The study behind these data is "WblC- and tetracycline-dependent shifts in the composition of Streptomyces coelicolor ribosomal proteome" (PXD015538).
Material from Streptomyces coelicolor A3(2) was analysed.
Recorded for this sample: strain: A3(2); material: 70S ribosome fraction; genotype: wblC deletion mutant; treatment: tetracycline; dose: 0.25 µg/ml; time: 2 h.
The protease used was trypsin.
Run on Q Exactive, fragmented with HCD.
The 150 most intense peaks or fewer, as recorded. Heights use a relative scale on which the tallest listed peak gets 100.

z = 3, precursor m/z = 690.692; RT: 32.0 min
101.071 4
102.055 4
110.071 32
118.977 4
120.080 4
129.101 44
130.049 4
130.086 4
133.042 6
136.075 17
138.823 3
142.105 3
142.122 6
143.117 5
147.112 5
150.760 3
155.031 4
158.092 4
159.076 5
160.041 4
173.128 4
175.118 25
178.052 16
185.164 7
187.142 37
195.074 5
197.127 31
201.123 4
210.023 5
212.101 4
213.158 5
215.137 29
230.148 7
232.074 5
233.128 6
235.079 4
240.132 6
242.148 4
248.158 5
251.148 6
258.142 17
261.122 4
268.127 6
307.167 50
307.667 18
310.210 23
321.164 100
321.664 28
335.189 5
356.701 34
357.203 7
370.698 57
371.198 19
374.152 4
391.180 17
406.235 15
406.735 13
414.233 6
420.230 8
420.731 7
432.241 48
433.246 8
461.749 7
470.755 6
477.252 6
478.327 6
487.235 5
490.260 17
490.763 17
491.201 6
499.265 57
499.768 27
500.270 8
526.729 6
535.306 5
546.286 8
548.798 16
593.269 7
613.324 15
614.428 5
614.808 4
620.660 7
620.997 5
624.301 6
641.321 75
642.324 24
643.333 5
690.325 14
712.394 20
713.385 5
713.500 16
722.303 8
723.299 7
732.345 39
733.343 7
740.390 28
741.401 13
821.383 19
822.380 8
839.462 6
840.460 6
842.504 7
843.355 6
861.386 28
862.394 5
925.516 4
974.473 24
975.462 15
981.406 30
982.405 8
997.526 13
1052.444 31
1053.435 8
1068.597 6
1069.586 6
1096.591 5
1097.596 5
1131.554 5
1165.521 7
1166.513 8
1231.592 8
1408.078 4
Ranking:
- HN[Ammonia-loss]RIHVVTGVIEGENPSTK	moderate, 75%
Ion assignments:
321.164 → b5²⁺
641.321 → b5
370.698 → b6²⁺
499.265 → b9²⁺
432.241 → y4
129.101 → y1-H2O
732.345 → y7
110.071 → imm(H)
861.386 → y8
321.664 → b5²⁺ isotope
740.390 → b6
499.768 → b9²⁺ isotope
974.473 → y9
642.324 → b5 isotope
712.394 → a6
371.198 → b6²⁺ isotope
258.142 → internal VTG
391.180 → b3
490.260 → b9-H2O²⁺
490.763 → b9-H2O²⁺ isotope
548.798 → b10²⁺
613.324 → a5
997.526 → b9
546.286 → y5
500.270 → b9²⁺ 2nd isotope
420.230 → b7²⁺
433.246 → y4 isotope
461.749 → b8-H2O²⁺
185.164 → internal VI-CO
230.148 → y2-H2O
733.343 → y7 isotope
420.731 → b7²⁺ isotope
240.132 → internal VTG-H2O
414.233 → y4-H2O
839.462 → b7
470.755 → b8²⁺
1068.597 → a10
840.460 → b7 isotope
251.148 → internal IH
213.158 → internal VI
862.394 → y8 isotope
248.158 → y2
159.076 → internal TG
1097.596 → b10 isotope
643.333 → b5 2nd isotope
1096.591 → b10
335.189 → y3
487.235 → b4-NH3
147.112 → y1
374.152 → b3-NH3
102.055 → imm(E)
235.079 → b2
173.128 → internal VT-CO
130.086 → y1-NH3
212.101 → internal NP
201.123 → internal VT